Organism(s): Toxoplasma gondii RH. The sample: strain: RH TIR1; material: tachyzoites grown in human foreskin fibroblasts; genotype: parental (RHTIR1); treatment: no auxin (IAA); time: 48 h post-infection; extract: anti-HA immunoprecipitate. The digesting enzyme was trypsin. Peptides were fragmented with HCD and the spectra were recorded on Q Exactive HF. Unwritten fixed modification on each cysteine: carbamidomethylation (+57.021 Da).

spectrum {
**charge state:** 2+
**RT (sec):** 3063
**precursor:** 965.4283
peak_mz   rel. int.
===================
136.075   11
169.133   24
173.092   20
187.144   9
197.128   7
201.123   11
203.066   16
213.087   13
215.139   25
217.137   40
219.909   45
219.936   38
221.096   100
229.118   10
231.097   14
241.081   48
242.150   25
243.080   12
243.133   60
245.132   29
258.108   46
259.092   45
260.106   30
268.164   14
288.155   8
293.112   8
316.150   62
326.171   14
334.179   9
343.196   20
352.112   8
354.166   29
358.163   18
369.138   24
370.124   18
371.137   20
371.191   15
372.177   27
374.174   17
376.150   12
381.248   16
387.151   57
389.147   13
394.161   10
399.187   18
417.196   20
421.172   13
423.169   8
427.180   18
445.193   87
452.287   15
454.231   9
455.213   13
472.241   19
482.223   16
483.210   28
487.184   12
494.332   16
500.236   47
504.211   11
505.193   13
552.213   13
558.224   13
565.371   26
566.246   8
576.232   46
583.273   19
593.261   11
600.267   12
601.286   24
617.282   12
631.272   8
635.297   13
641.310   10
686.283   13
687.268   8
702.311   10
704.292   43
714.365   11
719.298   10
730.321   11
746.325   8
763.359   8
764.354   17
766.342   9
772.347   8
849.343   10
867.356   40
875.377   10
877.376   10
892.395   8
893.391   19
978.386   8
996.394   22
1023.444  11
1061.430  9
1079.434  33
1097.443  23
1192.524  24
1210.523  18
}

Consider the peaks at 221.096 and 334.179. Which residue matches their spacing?
The separation is 113.083, consistent with leucine or isoleucine (L/I) at residue mass 113.084.

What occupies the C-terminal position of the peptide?
Alanine, symbol A.

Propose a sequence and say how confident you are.
SDLEMQYETLQEELMA
Conf.: 99%

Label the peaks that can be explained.
136.075 imm Y | 203.066 b2 | 221.096 y2 | 288.155 a3 | 316.150 b3 | 334.179 y3 | 343.196 int TLQ | 354.166 int EEL-H2O | 358.163 int DLE | 369.138 int QEE-H2O | 371.137 int EMQ-H2O | 371.191 int LQE | 372.177 int EEL | 374.174 int LEM | 376.150 int YET-H2O | 387.151 int QEE | 389.147 int EMQ | 394.161 int YET | 417.196 a4 | 421.172 int QYE | 423.169 int MQY | 427.180 b4-H2O | 445.193 b4 | 472.241 int ETLQ | 500.236 int LQEE | 552.213 int EMQY | 558.224 b5-H2O | 576.232 b5 | 686.283 b6-H2O | 687.268 b6-NH3 | 702.311 y6-H2O | 704.292 b6 | 849.343 b7-H2O | 867.356 b7 | 978.386 b8-H2O | 996.394 b8 | 1079.434 b9-H2O | 1097.443 b9 | 1192.524 b10-H2O | 1210.523 b10

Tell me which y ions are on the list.
y2 and y3.

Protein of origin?
Keratin, type I cytoskeletal 9 (KRT9, P35527, Homo sapiens), residues 272 to 287.

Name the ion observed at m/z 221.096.
Ion: y2. m/z: 221.096. Corresponds to the last 2 residues (MA), charge 1+.

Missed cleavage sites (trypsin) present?
There are none.